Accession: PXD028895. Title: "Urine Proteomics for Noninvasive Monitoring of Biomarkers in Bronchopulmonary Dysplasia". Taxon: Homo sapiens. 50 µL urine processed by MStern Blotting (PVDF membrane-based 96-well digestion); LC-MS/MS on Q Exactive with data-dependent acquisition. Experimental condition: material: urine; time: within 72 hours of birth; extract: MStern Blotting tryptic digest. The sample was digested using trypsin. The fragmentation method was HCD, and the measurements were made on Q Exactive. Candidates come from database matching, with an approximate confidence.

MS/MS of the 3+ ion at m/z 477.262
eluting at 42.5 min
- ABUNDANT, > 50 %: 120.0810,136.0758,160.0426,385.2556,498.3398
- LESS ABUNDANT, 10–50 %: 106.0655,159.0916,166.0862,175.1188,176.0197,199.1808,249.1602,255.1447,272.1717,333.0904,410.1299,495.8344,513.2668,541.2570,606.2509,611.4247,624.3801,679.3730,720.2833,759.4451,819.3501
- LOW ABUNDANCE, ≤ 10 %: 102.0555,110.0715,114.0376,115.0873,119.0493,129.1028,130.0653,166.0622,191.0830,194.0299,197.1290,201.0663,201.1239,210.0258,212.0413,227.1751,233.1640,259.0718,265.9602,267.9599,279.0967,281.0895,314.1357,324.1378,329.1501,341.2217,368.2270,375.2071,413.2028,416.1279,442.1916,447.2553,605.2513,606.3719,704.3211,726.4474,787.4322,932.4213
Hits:
1) VPSEGAYDIILPR	0.99
Matched intensity: 50%
Backbone bonds with an ion: 9 of 12
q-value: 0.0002
From protein: G-protein coupled receptor family C group 5 member C (GPRC5C, Q9NQ84)
Position in protein: 381-393
Stretches of unproven order: V1-P2, S3-E4, G5-A6
Annotation: 175.1188 (y1), 272.1717 (y2), 385.2556 (y3), 498.3398 (y4), 611.4247 (y5), 726.4474 (y6), 197.1290 (b2), 413.2028 (b4), 541.2570 (b6), 704.3211 (b7), 819.3501 (b8), 255.1447 (y2-NH3), 368.2270 (y3-NH3), 513.2668 (a6), 199.1808 (int II-CO), 227.1751 (int II), 279.0967 (int YD), 314.1357 (int PSE), 442.1916 (int PSEGA), 102.0555 (imm E), 136.0758 (imm Y)